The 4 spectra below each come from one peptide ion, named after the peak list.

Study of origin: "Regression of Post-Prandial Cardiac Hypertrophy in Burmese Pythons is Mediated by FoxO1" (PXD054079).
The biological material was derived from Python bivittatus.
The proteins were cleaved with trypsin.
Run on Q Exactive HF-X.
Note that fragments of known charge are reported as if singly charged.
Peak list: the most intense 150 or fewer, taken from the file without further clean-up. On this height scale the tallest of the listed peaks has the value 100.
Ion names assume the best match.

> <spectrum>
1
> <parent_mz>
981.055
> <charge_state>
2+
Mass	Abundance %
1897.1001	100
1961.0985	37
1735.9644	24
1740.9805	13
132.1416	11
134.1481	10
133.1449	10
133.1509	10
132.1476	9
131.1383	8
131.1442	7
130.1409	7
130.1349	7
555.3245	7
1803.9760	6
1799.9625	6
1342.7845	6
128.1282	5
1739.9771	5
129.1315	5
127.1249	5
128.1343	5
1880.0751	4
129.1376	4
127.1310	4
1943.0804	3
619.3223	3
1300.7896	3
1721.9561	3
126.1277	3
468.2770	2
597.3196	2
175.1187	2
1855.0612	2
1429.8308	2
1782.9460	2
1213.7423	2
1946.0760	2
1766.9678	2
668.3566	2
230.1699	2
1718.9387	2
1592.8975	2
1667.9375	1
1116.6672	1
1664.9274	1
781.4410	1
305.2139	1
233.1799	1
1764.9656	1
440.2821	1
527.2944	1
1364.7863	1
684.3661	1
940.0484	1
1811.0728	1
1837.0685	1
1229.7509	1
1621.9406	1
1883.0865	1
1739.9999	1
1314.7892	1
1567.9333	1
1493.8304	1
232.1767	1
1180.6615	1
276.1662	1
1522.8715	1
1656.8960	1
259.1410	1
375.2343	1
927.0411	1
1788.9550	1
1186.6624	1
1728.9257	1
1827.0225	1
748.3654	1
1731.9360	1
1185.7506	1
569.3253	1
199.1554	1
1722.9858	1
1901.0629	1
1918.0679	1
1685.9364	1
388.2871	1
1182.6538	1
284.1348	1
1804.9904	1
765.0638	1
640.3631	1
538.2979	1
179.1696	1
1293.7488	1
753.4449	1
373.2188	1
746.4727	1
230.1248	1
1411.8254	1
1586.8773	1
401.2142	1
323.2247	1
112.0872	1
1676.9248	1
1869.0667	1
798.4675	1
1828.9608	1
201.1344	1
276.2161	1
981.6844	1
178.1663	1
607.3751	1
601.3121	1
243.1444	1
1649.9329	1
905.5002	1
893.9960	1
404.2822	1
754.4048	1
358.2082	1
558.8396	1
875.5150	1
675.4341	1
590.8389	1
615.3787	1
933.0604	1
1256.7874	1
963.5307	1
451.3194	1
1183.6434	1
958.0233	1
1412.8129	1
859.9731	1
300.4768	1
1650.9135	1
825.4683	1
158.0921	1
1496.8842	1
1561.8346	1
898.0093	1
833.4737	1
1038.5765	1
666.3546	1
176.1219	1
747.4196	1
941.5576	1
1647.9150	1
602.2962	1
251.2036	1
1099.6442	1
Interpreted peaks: 1961.0985 parent | 132.1416 reporter | 134.1481 reporter | 133.1449 reporter | 133.1509 reporter | 132.1476 reporter | 131.1383 reporter | 131.1442 reporter | 130.1409 reporter | 130.1349 reporter | 555.3245 y5-CH4SO | 1342.7845 b6 | 128.1282 reporter | 129.1315 reporter | 127.1249 reporter | 128.1343 reporter | 129.1376 reporter | 127.1310 reporter | 619.3223 y5 | 1300.7896 y9-CH4SO | 126.1277 reporter | 468.2770 b1 | 597.3196 b2 | 175.1187 y1 | 1429.8308 y10-CH4SO | 1213.7423 b5 | 668.3566 b3 | 1667.9375 b9-H2O | 1116.6672 y7-CH4SO | 781.4410 b4 | 305.2139 whole tag | 440.2821 a1 | 1364.7863 y9 | 684.3661 y6-CH4SO | 1229.7509 y8-CH4SO | 1621.9406 b9-CH4SO | 1314.7892 a6 | 1493.8304 y10 | 1180.6615 y7 | 276.1662 y2 | 1522.8715 b8-CH4SO | 259.1410 y2-NH3 | 375.2343 y3 | 748.3654 y6 | 1185.7506 a5 | 569.3253 a2 | 1722.9858 b10-CH4SO | 1685.9364 b9 | 640.3631 a3 | 1293.7488 y8 | 753.4449 a4 | 1586.8773 b8 | 112.0872 immonium R-NH3 | 607.3751 b5 2+ | 601.3121 y5-H2O | 893.9960 b10 2+ | 358.2082 y3-NH3 | 558.8396 y7-CH4SO 2+ | 590.8389 y7 2+ | 158.0921 y1-NH3 | 176.1219 y1 13C | 747.4196 y10 2+ | 602.2962 y5-NH3
Interpretation: [TMTpro]-YEALK[TMTpro]EPM[Oxidation]VTR
Chance of being right: 90%
Not ruled out: nothing close
Mods: a TMTpro tag on the N-terminus, a TMTpro tag on K5 and oxidation on M8
Order not fixed by the main ion series: P7-M8

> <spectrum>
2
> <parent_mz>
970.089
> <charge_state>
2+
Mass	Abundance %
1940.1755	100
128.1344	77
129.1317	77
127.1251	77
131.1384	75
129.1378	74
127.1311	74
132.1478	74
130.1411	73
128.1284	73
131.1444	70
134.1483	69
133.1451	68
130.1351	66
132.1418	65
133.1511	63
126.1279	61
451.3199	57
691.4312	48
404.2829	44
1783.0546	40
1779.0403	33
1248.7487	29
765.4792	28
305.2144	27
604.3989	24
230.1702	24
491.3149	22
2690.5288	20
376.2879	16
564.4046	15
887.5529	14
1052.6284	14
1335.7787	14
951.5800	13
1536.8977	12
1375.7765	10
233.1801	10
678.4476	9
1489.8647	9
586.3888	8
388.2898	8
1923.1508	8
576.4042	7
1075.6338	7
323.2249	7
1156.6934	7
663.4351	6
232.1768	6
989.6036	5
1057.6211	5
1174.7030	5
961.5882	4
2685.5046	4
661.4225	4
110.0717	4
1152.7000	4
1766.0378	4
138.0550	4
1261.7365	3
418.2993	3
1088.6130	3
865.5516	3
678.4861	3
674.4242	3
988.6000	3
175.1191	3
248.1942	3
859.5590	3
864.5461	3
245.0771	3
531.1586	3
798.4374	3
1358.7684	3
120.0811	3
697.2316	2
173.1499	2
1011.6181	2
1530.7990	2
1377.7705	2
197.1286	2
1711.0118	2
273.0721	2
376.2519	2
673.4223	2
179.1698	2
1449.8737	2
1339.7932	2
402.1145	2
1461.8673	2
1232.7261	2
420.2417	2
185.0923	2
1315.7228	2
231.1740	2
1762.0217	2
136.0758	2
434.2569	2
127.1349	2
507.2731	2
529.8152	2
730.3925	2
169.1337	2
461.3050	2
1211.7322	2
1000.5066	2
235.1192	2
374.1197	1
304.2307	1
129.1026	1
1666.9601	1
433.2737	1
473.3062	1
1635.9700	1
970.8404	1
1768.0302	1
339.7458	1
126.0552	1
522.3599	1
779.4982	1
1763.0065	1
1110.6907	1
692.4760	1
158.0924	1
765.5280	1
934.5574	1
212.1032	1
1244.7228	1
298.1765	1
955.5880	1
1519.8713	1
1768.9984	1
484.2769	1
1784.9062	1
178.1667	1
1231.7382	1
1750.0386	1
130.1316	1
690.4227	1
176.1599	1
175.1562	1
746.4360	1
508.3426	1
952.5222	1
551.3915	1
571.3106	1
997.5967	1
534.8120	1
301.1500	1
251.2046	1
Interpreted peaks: 128.1344 reporter | 129.1317 reporter | 127.1251 reporter | 131.1384 reporter | 129.1378 reporter | 127.1311 reporter | 132.1478 reporter | 130.1411 reporter | 128.1284 reporter | 131.1444 reporter | 134.1483 reporter | 133.1451 reporter | 130.1351 reporter | 132.1418 reporter | 133.1511 reporter | 126.1279 reporter | 451.3199 y1 | 691.4312 b4 | 404.2829 b1 | 1248.7487 y9 | 765.4792 y4 | 305.2144 whole tag | 604.3989 b3 | 491.3149 b2 | 376.2879 a1 | 564.4046 y2 | 887.5529 b6 | 1052.6284 y7 | 1335.7787 y10 | 951.5800 y6 | 1375.7765 b11 | 678.4476 y3 | 586.3888 b3-H2O | 576.4042 a3 | 1075.6338 b8 | 1156.6934 b9-H2O | 663.4351 a4 | 1057.6211 b8-H2O | 1174.7030 b9 | 661.4225 y3-NH3 | 1261.7365 b10 | 988.6000 b7 | 859.5590 a6 | 864.5461 y5 | 197.1286 int(PV) | 673.4223 b4-H2O | 185.0923 int(SP) | 127.1349 reporter | 169.1337 int(PV-CO) | 473.3062 b2-H2O | 934.5574 y6-NH3 | 298.1765 int(LSP) | 484.2769 int(PVTSV) | 130.1316 reporter | 571.3106 int(PVTSVS) | 301.1500 int(VSN)
Interpretation: [TMTpro]-VSLSPVTSVSNIK[TMTpro]
Chance of being right: 99%
Not ruled out: nothing close
Mods: a TMTpro tag on the N-terminus and a TMTpro tag on K13
Order not fixed by the main ion series: P5-V6

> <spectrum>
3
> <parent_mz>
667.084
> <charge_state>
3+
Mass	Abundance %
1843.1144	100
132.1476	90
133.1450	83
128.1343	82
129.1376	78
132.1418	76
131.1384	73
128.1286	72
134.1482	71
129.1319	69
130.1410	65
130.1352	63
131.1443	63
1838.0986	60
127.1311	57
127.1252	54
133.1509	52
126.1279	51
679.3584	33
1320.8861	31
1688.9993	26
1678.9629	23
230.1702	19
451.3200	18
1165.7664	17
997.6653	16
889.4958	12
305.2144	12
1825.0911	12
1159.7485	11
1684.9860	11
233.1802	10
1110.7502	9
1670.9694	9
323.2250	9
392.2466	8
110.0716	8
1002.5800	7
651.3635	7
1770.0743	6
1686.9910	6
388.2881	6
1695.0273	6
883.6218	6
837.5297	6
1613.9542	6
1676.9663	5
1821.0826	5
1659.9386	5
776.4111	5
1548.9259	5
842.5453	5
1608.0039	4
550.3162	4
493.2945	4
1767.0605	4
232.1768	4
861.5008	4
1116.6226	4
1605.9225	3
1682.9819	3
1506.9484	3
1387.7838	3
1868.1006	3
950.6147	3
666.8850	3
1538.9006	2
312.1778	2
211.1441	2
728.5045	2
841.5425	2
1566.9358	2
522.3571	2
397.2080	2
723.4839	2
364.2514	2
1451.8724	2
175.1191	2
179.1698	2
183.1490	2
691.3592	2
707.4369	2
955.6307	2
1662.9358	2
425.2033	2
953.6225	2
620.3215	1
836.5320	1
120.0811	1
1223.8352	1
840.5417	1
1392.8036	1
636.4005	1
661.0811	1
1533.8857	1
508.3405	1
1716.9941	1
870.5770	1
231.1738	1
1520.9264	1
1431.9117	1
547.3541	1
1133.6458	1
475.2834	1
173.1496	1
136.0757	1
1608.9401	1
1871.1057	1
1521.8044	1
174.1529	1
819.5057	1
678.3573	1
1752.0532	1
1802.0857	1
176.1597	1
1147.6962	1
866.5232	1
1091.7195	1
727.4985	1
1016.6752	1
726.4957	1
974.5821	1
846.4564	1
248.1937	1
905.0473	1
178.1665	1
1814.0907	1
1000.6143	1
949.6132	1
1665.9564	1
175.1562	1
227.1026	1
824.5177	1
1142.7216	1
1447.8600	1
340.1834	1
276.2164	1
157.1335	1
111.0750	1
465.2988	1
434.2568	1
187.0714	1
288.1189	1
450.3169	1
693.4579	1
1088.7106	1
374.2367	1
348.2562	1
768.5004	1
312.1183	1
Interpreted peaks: 132.1476 reporter | 133.1450 reporter | 128.1343 reporter | 129.1376 reporter | 132.1418 reporter | 131.1384 reporter | 128.1286 reporter | 134.1482 reporter | 129.1319 reporter | 130.1410 reporter | 130.1352 reporter | 131.1443 reporter | 127.1311 reporter | 127.1252 reporter | 133.1509 reporter | 126.1279 reporter | 679.3584 b4 | 1320.8861 y6 | 451.3200 y1 | 997.6653 y3 | 889.4958 b6 | 305.2144 whole tag | 1110.7502 y4 | 392.2466 b1 | 1002.5800 b7 | 651.3635 a4 | 883.6218 y2 | 776.4111 b5 | 1548.9259 b9 | 1608.0039 y9 | 550.3162 b3 | 493.2945 b2 | 861.5008 a6 | 1116.6226 b8 | 1506.9484 y8 | 397.2080 int(GEPL) | 364.2514 a1 | 1223.8352 y5 | 661.0811 parent-H2O 3+ | 870.5770 int(PLINK[TMTpro]) | 1520.9264 a9 | 1431.9117 y7-H2O | 475.2834 b2-H2O | 974.5821 a7 | 465.2988 a2 | 288.1189 int(TGE)
Interpretation: [TMTpro]-STGEPLINK[TMTpro]K[TMTpro]
Chance of being right: 99%
Not ruled out: nothing close
Mods: a TMTpro tag on the N-terminus, a TMTpro tag on K9 and a TMTpro tag on K10
Order not fixed by the main ion series: none

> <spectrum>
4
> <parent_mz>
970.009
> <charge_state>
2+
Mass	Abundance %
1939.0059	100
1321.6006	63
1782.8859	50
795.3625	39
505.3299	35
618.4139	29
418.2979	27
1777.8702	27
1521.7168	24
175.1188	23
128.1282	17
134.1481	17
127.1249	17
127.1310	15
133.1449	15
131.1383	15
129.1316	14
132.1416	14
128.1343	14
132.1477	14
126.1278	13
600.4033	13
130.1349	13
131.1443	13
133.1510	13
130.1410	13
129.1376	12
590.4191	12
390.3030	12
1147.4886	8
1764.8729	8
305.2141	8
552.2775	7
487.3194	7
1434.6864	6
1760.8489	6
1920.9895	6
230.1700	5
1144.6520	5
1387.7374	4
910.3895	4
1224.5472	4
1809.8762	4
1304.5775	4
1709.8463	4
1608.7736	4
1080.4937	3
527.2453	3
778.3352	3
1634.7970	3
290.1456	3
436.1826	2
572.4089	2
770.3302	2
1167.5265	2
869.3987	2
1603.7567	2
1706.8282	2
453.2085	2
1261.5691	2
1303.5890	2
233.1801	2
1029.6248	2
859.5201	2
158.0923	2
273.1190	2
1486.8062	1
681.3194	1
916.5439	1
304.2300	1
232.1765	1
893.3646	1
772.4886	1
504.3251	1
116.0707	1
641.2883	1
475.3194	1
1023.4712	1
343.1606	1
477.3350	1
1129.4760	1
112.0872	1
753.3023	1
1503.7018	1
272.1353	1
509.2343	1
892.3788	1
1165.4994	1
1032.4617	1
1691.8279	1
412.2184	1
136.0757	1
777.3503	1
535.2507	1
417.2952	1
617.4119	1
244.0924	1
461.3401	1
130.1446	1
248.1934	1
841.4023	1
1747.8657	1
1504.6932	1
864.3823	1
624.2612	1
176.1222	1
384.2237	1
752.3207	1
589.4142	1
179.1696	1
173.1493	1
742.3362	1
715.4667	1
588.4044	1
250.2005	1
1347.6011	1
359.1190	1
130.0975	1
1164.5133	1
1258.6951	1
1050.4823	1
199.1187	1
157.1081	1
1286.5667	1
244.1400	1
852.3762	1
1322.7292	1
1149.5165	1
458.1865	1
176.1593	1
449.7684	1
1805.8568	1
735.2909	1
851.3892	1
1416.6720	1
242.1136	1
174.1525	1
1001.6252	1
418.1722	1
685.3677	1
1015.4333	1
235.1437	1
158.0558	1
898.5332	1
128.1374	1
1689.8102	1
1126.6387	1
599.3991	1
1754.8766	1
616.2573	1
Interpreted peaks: 1939.0059 parent | 1321.6006 y12 | 795.3625 y6 | 505.3299 b2 | 618.4139 b3 | 418.2979 b1 | 1521.7168 y14 | 175.1188 y1 | 128.1282 reporter | 134.1481 reporter | 127.1249 reporter | 127.1310 reporter | 133.1449 reporter | 131.1383 reporter | 129.1316 reporter | 132.1416 reporter | 128.1343 reporter | 132.1477 reporter | 126.1278 reporter | 600.4033 b3-H2O | 130.1349 reporter | 131.1443 reporter | 133.1510 reporter | 130.1410 reporter | 129.1376 reporter | 590.4191 a3 | 390.3030 a1 | 305.2141 whole tag | 552.2775 y4 | 487.3194 b2-H2O | 1434.6864 y13 | 1144.6520 b9 | 1387.7374 b11 | 910.3895 y7 | 1224.5472 y11 | 1304.5775 y12-NH3 | 1080.4937 y9 | 527.2453 int(PGSGLD) | 778.3352 y6-NH3 | 290.1456 y2 | 436.1826 y3-NH3 | 1167.5265 y10 | 453.2085 y3 | 1303.5890 y12-H2O | 1029.6248 b8 | 859.5201 b6 | 158.0923 y1-NH3 | 273.1190 y2-NH3 | 1486.8062 b12 | 681.3194 y5 | 916.5439 b7 | 893.3646 y7-NH3 | 772.4886 b5 | 1023.4712 y8 | 343.1606 int(LDN) | 477.3350 a2 | 112.0872 immonium R-NH3 | 1503.7018 y14-H2O | 272.1353 y2-H2O | 892.3788 y7-H2O | 412.2184 int(PGSGL) | 136.0757 immonium Y | 777.3503 y6-H2O | 535.2507 y4-NH3 | 244.0924 int(NE) | 130.1446 reporter | 1747.8657 b14-NH3 | 1504.6932 y14-H2O 13C | 176.1222 y1 13C | 715.4667 b4 | 359.1190 int(DNE) | 1258.6951 b10 | 157.1081 y1-H2O | 1149.5165 y10-H2O | 458.1865 int(DNEV) | 1416.6720 y13-H2O | 242.1136 int(PGS) | 1001.6252 a8 | 898.5332 b7-H2O | 128.1374 reporter | 1126.6387 b9-H2O
Interpretation: [TMTpro]-ISIPGSGLDNEVYDR
Chance of being right: 99%
Not ruled out: nothing close
Mods: a TMTpro tag on the N-terminus
Order not fixed by the main ion series: none